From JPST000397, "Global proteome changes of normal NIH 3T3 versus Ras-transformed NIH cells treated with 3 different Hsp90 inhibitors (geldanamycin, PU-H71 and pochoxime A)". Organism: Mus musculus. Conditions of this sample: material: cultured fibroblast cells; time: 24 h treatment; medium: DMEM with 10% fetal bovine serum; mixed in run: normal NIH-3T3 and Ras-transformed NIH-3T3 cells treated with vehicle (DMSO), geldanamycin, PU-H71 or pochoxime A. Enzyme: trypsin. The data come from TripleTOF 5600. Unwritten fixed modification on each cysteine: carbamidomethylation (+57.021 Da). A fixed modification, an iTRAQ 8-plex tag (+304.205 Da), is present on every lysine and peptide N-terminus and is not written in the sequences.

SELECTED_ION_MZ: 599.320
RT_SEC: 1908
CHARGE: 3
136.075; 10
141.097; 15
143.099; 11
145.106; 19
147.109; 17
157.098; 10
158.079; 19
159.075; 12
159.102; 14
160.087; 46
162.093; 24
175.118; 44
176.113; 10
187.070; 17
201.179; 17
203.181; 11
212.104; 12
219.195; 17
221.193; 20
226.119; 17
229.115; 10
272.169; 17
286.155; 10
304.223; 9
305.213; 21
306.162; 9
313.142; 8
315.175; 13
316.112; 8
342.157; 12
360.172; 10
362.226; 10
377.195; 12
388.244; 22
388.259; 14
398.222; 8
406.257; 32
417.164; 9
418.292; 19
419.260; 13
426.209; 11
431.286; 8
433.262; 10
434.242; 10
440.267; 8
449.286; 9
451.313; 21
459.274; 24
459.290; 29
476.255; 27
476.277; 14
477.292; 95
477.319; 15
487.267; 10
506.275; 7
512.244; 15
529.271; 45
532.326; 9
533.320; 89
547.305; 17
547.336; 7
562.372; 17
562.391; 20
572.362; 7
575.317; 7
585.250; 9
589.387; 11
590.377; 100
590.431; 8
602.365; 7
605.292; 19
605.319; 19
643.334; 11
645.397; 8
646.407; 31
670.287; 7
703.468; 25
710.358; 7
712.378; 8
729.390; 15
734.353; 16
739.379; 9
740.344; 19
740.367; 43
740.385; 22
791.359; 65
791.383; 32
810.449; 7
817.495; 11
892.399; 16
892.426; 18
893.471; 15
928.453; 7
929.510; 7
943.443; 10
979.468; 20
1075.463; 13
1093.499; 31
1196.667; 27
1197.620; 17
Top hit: TALINSTGEEVAMR - 0.99
Theoretical neutral mass: 1794.9453 Da
Matched intensity: 31%
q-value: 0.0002
Organism: Mus musculus
Fragment assignments:
- y1, 175.118
- tag ion, 305.213
- y2, 306.162
- y3-NH3, 360.172
- y3, 377.195
- b1, 406.257
- internal-TGEE, 417.164
- b2-H2O, 459.290
- b2, 477.292
- a3, 562.391
- b3-H2O, 572.362
- b3, 590.377
- y5, 605.319
- b4, 703.468
- y6, 734.353
- y7, 791.383
- b5, 817.495
- y8, 892.426
- y9, 979.468
- y10-H2O, 1075.463
- y10, 1093.499